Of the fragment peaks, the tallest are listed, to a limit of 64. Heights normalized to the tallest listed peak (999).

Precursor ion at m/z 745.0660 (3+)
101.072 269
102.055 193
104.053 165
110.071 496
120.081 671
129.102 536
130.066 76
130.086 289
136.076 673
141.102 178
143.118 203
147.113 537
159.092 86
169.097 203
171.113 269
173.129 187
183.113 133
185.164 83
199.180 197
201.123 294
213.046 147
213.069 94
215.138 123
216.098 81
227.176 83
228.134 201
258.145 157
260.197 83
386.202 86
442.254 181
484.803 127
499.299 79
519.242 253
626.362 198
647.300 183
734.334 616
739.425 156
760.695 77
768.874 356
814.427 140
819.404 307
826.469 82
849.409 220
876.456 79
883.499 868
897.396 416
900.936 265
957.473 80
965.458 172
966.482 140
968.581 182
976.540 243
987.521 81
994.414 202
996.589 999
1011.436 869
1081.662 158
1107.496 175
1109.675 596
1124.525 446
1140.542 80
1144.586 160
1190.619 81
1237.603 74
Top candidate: ERNILLSGLLLNYSQDEQK
Conf.: 99%
Mods: none | Molecular formula: C97H161N27O33 | Calculated mass: 2232.1750 Da | Precursor error: +0.5 ppm | Share of listed intensity explained: 65% | Backbone bonds with an ion: 11 of 18 | Protein: D-ribitol-5-phosphate cytidylyltransferase (Crppa, Q5RJG7) | Position in protein: 399-417 | Species: Mus musculus | Neutral mass: 2232.176 Da | Order not shown by the fragments: E1-L5, L6-S7, D16-Q18
Peak assignments:
101.072 269 immonium Q
102.055 193 a1
104.053 165 ?
110.071 496 ?
120.081 671 ?
129.102 536 y1-H2O
130.066 76 ?
130.086 289 y1-NH3
136.076 673 immonium Y
141.102 178 ?
143.118 203 int(GL-CO)
147.113 537 y1
159.092 86 ?
169.097 203 ?
171.113 269 int(GL)
173.129 187 int(LS-CO)
183.113 133 int(LS-H2O)
185.164 83 ?
199.180 197 int(IL-CO)
201.123 294 int(LS)
213.046 147 ?
213.069 94 ?
215.138 123 ?
216.098 81 int(SQ)
227.176 83 int(IL)
228.134 201 int(NI)
258.145 157 y2-NH3
260.197 83 ?
386.202 86 y3-H2O
442.254 181 b8²⁺
484.803 127 ?
499.299 79 ?
519.242 253 y4
626.362 198 b5
647.300 183 y5
734.334 616 y6
739.425 156 ?
760.695 77 ?
768.874 356 ?
814.427 140 ?
819.404 307 ?
826.469 82 b7
849.409 220 ?
876.456 79 ?
883.499 868 b8
897.396 416 y7
900.936 265 ?
957.473 80 ?
965.458 172 ?
966.482 140 ?
968.581 182 ?
976.540 243 ?
987.521 81 ?
994.414 202 y8-NH3
996.589 999 b9
1011.436 869 y8
1081.662 158 ?
1107.496 175 y9-NH3
1109.675 596 b10
1124.525 446 y9
1140.542 80 ?
1144.586 160 ?
1190.619 81 ?
1237.603 74 y10

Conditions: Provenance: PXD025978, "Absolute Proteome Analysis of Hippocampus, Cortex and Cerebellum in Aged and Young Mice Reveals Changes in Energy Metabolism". Sample from Mus musculus. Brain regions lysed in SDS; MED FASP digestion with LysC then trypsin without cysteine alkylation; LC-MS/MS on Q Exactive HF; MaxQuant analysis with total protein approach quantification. Sample conditions: strain: C57BL/10J; extract: SDS lysate, MED FASP LysC and trypsin digest. Peptides were produced with trypsin as the protease. The spectra come from Q Exactive HF, and fragmentation was by HCD.